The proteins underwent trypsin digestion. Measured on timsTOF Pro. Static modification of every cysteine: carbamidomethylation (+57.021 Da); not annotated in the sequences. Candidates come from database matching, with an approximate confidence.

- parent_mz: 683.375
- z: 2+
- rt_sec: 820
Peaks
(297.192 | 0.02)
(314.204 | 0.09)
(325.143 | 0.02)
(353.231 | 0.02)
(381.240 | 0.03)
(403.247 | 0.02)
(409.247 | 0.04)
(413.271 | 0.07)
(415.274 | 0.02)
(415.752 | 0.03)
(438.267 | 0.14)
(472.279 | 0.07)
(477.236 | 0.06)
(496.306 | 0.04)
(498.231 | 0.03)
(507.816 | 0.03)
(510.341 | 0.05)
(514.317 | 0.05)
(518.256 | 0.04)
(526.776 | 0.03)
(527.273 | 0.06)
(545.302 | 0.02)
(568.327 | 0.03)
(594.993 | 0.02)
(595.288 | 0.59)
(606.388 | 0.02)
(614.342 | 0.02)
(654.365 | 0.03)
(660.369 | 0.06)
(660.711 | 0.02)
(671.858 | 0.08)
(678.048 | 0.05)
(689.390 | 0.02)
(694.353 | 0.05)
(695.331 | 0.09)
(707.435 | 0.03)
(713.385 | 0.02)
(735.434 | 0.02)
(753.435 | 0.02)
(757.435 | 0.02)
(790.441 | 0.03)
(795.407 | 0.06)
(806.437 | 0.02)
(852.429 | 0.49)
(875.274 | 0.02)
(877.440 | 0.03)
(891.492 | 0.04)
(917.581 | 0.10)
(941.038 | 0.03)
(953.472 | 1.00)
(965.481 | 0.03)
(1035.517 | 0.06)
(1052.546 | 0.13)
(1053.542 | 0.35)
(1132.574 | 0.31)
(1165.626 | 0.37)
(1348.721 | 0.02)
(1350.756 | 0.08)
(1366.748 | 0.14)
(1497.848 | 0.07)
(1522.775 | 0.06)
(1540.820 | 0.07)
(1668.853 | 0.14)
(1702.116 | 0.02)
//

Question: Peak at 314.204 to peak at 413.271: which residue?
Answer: A difference of 99.067 is observed; it matches valine (V), residue mass 99.068.

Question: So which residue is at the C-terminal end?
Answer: R, that is, arginine.

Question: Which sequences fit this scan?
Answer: TVIVTGTVPGHER (confidence 99%)

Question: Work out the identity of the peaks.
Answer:
498.231: y4
595.288: y5
694.353: y6
795.407: y7
852.429: y8
953.472: y9
477.236: y9++
1052.546: y10
526.776: y10++
1165.626: y11
314.204: b3
413.271: b4
514.317: b5
1035.517: y10-NH3
518.256: y10-NH3++
496.306: b5-H2O
654.365: b7-H2O
753.435: b8-H2O
Apparently also in the isolation window: APVIKPTPLPASSTHNPPPK, charge 3, m/z 683.71; its peaks: y4 438.267, b6 606.388, b7 707.435, y8 877.440